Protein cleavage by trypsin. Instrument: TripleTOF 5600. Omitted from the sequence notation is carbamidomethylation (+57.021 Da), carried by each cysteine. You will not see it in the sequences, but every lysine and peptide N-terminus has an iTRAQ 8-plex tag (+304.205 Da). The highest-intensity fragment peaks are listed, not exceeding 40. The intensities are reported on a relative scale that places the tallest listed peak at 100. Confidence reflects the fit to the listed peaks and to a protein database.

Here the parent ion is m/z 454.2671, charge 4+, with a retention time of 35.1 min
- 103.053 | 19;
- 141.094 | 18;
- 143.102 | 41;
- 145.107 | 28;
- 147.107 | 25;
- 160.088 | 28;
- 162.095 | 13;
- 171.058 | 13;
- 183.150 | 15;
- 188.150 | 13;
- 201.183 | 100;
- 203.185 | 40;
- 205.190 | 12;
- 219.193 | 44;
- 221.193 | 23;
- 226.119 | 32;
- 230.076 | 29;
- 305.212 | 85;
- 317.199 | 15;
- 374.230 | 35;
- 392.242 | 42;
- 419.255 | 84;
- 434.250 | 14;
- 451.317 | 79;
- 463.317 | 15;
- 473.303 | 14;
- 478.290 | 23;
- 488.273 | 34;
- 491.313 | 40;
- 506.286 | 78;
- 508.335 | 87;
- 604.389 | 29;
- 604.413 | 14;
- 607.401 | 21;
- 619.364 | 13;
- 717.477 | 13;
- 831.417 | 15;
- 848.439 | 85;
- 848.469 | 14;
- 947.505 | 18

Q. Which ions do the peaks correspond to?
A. 230.076 [int GGD] | 305.212 [whole tag] | 419.255 [b1] | 451.317 [y1] | 478.290 [a2] | 488.273 [b2-H2O] | 491.313 [y2-NH3] | 506.286 [b2] | 508.335 [y2] | 607.401 [y3] | 619.364 [b3] | 831.417 [b6-NH3] | 848.439 [b6] | 947.505 [b7]

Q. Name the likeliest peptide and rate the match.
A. NSLGGDVLFVGK (0.99)

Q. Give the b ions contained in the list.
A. b1, b2, b3, b6 and b7.

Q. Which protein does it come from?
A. 5'-3' exoribonuclease 2 (Xrn2, Q9DBR1), residues 677 to 688.